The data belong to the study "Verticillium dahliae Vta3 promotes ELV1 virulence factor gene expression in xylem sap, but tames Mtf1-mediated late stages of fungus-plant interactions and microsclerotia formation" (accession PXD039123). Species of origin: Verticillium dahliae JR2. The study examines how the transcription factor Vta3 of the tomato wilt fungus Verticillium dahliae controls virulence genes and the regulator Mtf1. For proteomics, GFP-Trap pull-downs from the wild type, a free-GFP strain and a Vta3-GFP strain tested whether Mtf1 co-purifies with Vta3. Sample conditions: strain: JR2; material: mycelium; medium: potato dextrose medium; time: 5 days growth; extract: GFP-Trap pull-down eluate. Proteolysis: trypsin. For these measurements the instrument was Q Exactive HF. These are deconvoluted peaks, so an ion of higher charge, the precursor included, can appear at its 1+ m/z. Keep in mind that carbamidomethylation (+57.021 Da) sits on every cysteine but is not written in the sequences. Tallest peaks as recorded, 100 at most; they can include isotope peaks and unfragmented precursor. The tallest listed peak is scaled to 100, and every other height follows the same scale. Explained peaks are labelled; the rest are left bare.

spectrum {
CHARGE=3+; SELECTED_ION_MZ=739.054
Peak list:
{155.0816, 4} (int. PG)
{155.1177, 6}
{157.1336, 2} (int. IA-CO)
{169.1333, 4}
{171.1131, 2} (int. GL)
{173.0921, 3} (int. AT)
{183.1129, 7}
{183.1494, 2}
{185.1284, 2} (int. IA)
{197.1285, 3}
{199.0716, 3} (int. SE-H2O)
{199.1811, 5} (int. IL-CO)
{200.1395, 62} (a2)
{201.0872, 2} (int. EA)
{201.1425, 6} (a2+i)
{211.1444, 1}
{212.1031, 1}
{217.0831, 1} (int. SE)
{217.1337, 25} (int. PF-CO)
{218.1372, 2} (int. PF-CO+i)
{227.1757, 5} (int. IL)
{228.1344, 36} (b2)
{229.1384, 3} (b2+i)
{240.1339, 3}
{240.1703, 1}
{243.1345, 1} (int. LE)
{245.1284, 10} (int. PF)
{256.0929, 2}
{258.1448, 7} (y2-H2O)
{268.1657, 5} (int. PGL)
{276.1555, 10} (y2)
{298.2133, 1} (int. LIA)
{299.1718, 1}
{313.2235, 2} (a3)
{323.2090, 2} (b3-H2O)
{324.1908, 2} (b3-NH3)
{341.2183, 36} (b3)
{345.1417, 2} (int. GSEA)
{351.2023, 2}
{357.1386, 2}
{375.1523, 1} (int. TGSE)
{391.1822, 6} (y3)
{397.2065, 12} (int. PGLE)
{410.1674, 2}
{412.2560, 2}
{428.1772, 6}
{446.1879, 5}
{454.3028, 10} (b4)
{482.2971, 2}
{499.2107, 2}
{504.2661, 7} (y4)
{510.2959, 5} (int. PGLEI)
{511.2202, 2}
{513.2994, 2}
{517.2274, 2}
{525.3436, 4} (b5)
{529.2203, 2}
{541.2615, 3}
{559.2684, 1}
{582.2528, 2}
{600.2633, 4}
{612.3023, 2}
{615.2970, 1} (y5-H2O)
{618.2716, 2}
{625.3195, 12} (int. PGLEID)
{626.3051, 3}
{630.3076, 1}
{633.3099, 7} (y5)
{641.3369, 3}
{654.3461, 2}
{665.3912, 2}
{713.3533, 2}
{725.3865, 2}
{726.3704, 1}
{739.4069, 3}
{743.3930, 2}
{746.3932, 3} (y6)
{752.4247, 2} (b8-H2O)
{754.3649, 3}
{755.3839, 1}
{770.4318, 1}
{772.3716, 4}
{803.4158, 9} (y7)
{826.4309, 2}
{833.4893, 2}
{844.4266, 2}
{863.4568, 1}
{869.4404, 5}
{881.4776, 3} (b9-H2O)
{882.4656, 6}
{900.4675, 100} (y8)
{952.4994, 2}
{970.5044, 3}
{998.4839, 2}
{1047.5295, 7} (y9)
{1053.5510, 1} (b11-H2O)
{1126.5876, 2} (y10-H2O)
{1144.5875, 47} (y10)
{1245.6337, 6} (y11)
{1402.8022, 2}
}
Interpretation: NILIATGSEATPFPGLEIDEK
Est. probability: 99%
Modified residues: none
Molecular formula: C99H159N23O34
Calculated monoisotopic mass: 2214.1420 Da
Intensity explained: 78%
Backbone bonds with an ion: 14 of 20
Source protein: Dihydrolipoyl dehydrogenase (BJF96_g10033, A0A2J8D0L6)
Position in protein: 179-199
Species: Verticillium dahliae